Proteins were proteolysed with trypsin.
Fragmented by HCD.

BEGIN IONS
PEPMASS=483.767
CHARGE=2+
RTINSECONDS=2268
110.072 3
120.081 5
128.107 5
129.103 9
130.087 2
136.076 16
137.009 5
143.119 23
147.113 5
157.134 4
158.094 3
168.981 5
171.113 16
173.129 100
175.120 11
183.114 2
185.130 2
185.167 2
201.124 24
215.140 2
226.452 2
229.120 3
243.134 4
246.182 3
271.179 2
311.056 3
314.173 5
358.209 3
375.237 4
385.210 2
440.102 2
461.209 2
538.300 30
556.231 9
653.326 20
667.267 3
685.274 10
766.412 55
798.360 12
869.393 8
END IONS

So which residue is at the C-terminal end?
R = arginine.

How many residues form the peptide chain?
8 amino acid residues.

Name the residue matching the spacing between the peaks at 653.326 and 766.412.
The difference is 113.086, which corresponds to leucine or isoleucine (L/I), residue mass 113.084.

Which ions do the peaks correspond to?
a2 = 173.129, y6 = 766.412, y4 = 538.300, b2 = 201.124, y5 = 653.326, Imm-Y = 136.076, y1 = 175.120, y3 = 375.237, y1-NH3 = 158.094, internal LD = 229.120, y3-NH3 = 358.209, y2-NH3 = 271.179, b2-H2O = 183.114

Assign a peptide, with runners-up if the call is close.
TVLDYSLR 99%